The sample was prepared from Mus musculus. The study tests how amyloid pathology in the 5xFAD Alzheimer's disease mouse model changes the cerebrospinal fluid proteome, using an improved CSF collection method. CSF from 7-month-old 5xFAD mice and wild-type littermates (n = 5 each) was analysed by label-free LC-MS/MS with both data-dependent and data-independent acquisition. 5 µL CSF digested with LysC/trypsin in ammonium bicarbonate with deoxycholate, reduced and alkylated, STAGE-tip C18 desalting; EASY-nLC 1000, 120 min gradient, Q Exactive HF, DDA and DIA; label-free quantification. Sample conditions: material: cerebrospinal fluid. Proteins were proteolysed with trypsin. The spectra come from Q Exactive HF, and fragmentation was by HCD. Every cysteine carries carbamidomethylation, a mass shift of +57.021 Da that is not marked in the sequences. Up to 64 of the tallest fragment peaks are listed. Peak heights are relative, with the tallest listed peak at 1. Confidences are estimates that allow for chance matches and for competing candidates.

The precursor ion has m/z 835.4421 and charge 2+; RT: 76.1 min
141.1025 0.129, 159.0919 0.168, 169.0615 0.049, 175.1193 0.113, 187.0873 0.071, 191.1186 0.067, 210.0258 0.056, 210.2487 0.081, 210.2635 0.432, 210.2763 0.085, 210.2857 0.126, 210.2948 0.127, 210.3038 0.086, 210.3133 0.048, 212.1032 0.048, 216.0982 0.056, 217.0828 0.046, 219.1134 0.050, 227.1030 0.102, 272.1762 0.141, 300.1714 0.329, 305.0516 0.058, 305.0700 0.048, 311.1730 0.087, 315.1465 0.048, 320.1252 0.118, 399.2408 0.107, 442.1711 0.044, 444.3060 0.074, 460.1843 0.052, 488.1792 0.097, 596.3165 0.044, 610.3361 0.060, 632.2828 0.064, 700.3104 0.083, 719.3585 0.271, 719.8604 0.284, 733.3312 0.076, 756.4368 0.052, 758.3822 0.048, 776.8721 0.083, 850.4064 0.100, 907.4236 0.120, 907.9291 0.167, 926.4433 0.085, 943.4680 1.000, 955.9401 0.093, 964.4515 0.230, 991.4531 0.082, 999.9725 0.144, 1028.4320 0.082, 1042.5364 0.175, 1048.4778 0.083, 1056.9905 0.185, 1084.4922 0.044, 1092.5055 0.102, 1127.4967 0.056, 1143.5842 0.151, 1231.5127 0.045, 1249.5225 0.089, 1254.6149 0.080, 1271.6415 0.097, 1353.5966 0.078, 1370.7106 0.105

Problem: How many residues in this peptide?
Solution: It contains 14 residues.

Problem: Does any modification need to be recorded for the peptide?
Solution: No, none to report.

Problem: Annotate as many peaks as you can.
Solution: imm(W) 159.0919; a2 272.1762; b2 300.1714; b3 399.2408; b5-H2O 610.3361; y5 632.2828; internal PLTCNN 700.3104; y6 733.3312; y8-NH3 926.4433; y8 943.4680; y9 1042.5364; y10 1143.5842; y11-NH3 1254.6149; y11 1271.6415; y12 1370.7106

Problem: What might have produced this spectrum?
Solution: IWVQTVPLTCNNPK
Match confidence: confident

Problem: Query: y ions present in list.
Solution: y5, y6, y8, y9, y10, y11 and y12.

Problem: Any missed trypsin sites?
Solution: No site was missed.

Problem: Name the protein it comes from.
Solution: Murinoglobulin-1 (Mug1, P28665), residues 1345 to 1358.